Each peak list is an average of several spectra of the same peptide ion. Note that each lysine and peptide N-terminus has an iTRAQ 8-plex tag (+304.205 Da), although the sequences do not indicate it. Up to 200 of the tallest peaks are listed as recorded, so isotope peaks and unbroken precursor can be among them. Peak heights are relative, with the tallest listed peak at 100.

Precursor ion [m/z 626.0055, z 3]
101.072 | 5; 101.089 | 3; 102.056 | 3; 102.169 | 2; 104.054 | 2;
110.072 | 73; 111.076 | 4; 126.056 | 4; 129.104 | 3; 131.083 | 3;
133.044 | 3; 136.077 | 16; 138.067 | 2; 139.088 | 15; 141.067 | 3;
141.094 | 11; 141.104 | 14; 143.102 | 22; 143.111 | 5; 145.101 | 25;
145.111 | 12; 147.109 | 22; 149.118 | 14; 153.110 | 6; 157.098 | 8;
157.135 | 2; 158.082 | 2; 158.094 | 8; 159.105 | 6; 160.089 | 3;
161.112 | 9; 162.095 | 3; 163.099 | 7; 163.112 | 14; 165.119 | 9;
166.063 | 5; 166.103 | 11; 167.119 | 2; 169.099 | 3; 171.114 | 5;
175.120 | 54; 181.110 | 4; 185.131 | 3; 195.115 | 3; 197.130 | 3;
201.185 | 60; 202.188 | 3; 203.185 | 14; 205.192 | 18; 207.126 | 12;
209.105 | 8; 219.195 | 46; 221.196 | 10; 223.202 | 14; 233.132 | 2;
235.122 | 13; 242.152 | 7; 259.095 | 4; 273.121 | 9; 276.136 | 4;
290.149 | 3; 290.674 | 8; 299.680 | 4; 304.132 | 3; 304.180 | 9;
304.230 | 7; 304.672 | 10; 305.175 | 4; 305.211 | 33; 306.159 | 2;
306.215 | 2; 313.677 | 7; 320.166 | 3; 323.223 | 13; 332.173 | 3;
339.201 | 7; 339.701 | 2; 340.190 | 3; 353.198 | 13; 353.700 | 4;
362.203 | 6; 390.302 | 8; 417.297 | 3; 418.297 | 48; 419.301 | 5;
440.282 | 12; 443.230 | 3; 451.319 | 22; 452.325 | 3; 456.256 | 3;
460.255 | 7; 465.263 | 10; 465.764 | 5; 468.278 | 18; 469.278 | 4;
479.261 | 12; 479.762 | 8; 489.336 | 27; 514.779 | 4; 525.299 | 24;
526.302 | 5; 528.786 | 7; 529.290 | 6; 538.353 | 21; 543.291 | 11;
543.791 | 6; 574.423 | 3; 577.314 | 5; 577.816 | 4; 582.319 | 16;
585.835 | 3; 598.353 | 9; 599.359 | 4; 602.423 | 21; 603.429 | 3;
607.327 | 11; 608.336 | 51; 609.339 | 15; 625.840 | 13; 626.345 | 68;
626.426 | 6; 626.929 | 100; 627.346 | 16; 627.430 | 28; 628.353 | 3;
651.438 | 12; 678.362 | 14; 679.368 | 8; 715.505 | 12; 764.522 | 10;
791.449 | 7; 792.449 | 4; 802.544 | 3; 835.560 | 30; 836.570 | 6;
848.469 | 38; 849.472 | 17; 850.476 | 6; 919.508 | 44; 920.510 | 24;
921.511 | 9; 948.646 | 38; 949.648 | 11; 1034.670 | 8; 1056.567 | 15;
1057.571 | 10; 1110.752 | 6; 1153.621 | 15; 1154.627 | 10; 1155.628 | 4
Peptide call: YGTPPHAGLAFGLDR
Confidence: high, 99%
Cleavages seen: 12 of 14
Taxon: Escherichia coli
Residues the ladder does not order: T3-P4, G12-L13
Identified fragments: imm(H) = 110.072; imm(H) 13C = 111.076; imm(Y) = 136.077; y1-17 = 158.094; y1 = 175.120; internal-AGL = 242.152; y2-17 = 273.121; internal-AFG = 276.136; y2 = 290.149; cleaved tag = 305.211; internal-PHA = 306.159; cleaved tag 13C = 306.215; internal-PPH = 332.173; a1 = 440.282; y4-17 = 443.230; y4 = 460.255; b1 = 468.278; b1 13C = 469.278; b6(2+) = 479.261; b6(2+) 13C = 479.762; b7(2+) = 514.779; b2 = 525.299; b2 13C = 526.302; y10(2+) = 528.786; y10(2+) 13C = 529.290; b8(2+) = 543.291; b8(2+) 13C = 543.791; y11(2+) = 577.314; y11(2+) 13C = 577.816; a3 = 598.353; a3 13C = 599.359; y5 = 607.327; b3-18 = 608.336; b3-18 13C = 609.339; y6 = 678.362; y6 13C = 679.368; y7 = 791.449; y7 13C = 792.449; y8 = 848.469; y8 13C = 849.472; y8 13C2 = 850.476; y9 = 919.508; y9 13C = 920.510; y9 13C2 = 921.511; y10 = 1056.567; y10 13C = 1057.571; y11 = 1153.621; y11 13C = 1154.627; y11 13C2 = 1155.628

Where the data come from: Origin (species): Escherichia coli. Fragmentation: HCD.